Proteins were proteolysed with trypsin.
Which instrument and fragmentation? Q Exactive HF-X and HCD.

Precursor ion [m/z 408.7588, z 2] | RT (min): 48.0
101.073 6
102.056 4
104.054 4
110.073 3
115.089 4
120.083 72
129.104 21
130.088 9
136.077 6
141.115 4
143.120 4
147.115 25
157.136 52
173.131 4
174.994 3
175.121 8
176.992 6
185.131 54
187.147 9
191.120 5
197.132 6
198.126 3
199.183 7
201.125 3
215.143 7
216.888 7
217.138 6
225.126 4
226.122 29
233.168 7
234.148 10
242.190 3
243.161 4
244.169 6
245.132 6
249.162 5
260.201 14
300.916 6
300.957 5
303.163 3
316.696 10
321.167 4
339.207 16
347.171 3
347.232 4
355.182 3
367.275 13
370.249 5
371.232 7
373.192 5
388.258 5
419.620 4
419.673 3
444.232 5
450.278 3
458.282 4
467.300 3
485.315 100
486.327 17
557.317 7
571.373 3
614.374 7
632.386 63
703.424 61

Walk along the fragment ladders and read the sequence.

Neutral precursor mass: 815.503 Da, from m/z 408.7588 at charge 2+.

The y series is read from the C-terminus and starts from water plus a proton (19.018):
y1 147.115: +128.097 = K
y2 260.201: +113.086 = L/I
y3 388.258: +128.057 = Q
y4 485.315: +97.057 = P
y5 632.386: +147.071 = F
y6 703.424: +71.038 = A
Between the last y ion and the whole peptide (MH+): 113.09 = L/I

b series, N-terminal end first, starting from the mass of a proton (1.007):
b2 185.131: +184.124 = a gap (could be A + L/I, in either order)
b? 557.317: +372.186 = an unresolved gap
Remaining mass between the last b ion and MH+ - H2O: 241.18 = a gap (could be K + L/I, in either order)

The peptide assignment is IAFPQLK, for which the calculated mass is 815.491 Da. These steps cannot tell L from I.

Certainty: 0.99
Annotation:
147.12 → y1+ +K
260.20 → y2+ +L
388.26 → y3+ +Q
485.32 → y4+ +P
243.16 → y4++
632.39 → y5+ +F
316.70 → y5++
703.42 → y6+ +A
185.13 → b2+ +IA
557.32 → b5+ +FPQ
129.10 → y1-H2O+
130.09 → y1-NH3+
242.19 → y2-H2O+
370.25 → y3-H2O+
371.23 → y3-NH3+
157.14 → a2+
198.13 → PQ-CO internal
217.14 → FP-CO internal
226.12 → PQ internal
245.13 → FP internal
339.21 → PQL internal
373.19 → FPQ internal
444.23 → AFPQ internal
101.07 → immonium Q
120.08 → immonium F